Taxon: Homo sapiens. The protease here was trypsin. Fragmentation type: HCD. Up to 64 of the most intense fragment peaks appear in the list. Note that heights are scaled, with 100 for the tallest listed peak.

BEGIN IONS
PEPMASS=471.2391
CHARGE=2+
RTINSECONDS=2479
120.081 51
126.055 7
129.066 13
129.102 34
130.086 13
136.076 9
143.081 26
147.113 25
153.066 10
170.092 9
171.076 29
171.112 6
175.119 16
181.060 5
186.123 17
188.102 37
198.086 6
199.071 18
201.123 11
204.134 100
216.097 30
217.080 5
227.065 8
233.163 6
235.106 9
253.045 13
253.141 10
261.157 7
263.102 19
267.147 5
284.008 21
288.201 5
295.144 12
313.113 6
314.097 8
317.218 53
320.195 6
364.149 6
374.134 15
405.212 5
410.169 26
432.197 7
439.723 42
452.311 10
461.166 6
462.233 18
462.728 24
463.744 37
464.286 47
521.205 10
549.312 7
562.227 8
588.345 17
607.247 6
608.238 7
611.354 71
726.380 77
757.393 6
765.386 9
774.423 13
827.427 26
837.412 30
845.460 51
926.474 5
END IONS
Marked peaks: 147.11 -> y1 +K; 204.13 -> y2 +G; 317.22 -> y3 +I; 464.29 -> y4 +F; 611.35 -> y5 +F; 726.38 -> y6 +D; 827.43 -> y7 +T; 216.10 -> b2 +NT; 129.10 -> y1-H2O; 130.09 -> y1-NH3; 186.12 -> y2-H2O; 405.21 -> y7-H2O++; 198.09 -> b2-H2O; 199.07 -> b2-NH3; 313.11 -> b3-H2O; 314.10 -> b3-NH3; 461.17 -> b4-NH3; 607.25 -> b5-H2O; 608.24 -> b5-NH3; 188.10 -> a2; 462.23 -> parent-H2O++; 462.73 -> parent-NH3++; 171.11 -> int IG; 217.08 -> int TD; 235.11 -> int DF-CO; 263.10 -> int DF; 267.15 -> int FF-CO; 295.14 -> int FF; 364.15 -> int TDF; 410.17 -> int DFF; 120.08 -> F immonium
Candidate: NTDFFIGK
Conf.: 0.99
Not ruled out: none
Mods: none | Mass error: -1.9 ppm | Explained intensity: 62% | Bond coverage: 7 of 7 | Source protein: Alpha-1,6-mannosylglycoprotein 6-beta-N-acetylglucosaminyltransferase A (MGAT5, Q09328) | Position in protein: 547-554 | Organism: Homo sapiens | Observed mass: 940.464 Da | Order taken from the database: none